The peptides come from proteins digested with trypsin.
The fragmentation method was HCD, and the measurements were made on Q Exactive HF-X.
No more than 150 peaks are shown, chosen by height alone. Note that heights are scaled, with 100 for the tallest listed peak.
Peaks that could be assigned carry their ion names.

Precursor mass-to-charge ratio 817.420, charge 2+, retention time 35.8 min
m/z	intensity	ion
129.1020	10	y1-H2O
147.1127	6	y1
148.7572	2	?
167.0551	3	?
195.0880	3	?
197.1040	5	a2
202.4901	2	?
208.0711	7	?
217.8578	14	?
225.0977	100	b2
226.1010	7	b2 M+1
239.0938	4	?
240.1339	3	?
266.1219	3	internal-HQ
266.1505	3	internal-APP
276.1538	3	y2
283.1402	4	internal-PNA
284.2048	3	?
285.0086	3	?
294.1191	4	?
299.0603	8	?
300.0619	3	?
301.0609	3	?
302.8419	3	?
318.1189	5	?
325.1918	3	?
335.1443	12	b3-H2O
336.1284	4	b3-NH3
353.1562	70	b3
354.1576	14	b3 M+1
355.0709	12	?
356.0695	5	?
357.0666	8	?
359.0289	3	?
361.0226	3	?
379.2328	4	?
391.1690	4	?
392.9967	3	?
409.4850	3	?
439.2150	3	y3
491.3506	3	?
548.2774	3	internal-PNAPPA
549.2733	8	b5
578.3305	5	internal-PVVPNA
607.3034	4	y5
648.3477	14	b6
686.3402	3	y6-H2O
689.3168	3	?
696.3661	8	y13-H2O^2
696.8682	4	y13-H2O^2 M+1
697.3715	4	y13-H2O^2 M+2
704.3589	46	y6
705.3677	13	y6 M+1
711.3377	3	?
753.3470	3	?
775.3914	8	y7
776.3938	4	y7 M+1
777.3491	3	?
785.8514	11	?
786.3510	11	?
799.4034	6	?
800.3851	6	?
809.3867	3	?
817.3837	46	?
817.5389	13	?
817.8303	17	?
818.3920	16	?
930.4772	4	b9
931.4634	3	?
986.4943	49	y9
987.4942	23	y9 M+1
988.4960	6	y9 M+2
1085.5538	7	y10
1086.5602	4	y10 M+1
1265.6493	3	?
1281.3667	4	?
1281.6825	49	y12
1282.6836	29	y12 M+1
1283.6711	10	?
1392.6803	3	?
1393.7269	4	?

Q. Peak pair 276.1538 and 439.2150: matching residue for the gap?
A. The difference is 163.0612, which corresponds to tyrosine (Y), residue mass 163.0633.

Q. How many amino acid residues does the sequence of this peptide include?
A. Number of residues: 15.

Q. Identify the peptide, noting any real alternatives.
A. SHQPVVPNAPPAYEK (confidence 99%)

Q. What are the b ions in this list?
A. b2, b3, b5, b6 and b9.